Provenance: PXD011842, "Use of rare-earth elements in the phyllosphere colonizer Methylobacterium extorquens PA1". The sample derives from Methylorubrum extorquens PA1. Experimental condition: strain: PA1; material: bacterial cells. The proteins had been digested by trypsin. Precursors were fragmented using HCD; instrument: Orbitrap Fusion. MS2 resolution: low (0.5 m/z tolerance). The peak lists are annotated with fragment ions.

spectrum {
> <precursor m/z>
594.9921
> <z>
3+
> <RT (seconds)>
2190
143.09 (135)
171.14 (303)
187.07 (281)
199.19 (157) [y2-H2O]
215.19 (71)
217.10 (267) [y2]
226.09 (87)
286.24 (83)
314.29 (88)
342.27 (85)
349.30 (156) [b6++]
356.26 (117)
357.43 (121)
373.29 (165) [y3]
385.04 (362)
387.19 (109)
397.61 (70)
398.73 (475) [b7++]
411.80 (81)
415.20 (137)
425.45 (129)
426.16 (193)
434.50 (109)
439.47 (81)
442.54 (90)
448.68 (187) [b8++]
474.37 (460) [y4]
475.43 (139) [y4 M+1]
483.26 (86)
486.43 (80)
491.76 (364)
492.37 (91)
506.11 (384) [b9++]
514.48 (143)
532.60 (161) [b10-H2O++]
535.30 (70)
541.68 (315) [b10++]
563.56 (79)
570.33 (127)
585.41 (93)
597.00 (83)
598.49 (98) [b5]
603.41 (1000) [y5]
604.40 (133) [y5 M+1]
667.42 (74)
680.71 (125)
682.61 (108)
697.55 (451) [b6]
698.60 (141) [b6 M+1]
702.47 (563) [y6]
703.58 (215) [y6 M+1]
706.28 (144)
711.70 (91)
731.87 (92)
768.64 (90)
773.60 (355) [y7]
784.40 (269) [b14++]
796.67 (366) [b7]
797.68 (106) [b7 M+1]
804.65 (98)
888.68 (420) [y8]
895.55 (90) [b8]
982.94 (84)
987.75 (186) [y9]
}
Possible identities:
  KKDPEVVVDAVETRPT (confidence 0.99)
Modified residues: none; Chemical formula: C77H131N21O27; Intensity explained: 60%; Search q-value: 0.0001; Protein: Transcriptional regulator (BK022_06185, A0A1S1P7Y4); Residues: 127-142; Neutral mass: 1781.954 Da; Order taken from the database: K1-E5, P15-T16